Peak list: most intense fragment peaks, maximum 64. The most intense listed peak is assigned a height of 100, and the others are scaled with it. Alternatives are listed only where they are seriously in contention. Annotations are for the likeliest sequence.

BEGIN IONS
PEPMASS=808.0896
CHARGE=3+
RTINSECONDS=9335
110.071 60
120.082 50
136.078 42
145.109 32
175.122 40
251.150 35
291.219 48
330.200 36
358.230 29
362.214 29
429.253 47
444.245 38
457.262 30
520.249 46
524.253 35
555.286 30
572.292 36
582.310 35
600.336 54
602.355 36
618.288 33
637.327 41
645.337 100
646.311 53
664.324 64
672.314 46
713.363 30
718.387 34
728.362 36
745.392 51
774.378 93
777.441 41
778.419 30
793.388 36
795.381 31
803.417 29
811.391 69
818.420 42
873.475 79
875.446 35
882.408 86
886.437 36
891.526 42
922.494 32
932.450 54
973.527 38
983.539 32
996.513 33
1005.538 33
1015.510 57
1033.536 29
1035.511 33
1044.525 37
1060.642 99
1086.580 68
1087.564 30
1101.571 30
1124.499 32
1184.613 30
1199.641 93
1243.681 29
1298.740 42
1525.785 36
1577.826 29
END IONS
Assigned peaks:
175.122,y1
524.253,y4
637.327,y5
774.378,y6
444.245,y7²⁺
1086.580,y9
1199.641,y10
600.336,y10²⁺
1298.740,y11
520.249,b3
664.324,b5
811.391,b6
882.408,b7
1124.499,b9
646.311,b5-H2O
793.388,b6-H2O
818.420,b7-CH4SO
110.071,immonium H
120.082,immonium F
136.078,immonium Y
Putative peptide: (+144.10)-IM(+15.99)DGSFANQVLAQIHLYGER
Match confidence: very high, 99%
PTMs: an iTRAQ 4-plex tag on the N-terminus and oxidation on M2; Chemical formula: C104[13C]3H168N29[15N]O32S; Precursor mass error: +9.8 ppm; Explained intensity: 38%; Bond coverage: 12 of 19; Organism: Acidithiobacillus ferrooxidans; Measured neutral mass: 2421.247 Da; Residues whose order the peaks leave open: I1-D3, G4-S5, N8-Q9, A12-Q13, Y17-E19

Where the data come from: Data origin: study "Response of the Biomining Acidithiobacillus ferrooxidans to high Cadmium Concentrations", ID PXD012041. The sample was sourced from Acidithiobacillus ferrooxidans ATCC 53993. Recorded for this sample: strain: ATCC 53993; material: cells; itraq mix: control (114), adapted to 100 mM CdSO4 (115), 60 min shock in 75 mM CdSO4 (116). Cleavage enzyme: trypsin. Instrument used: TripleTOF 5600.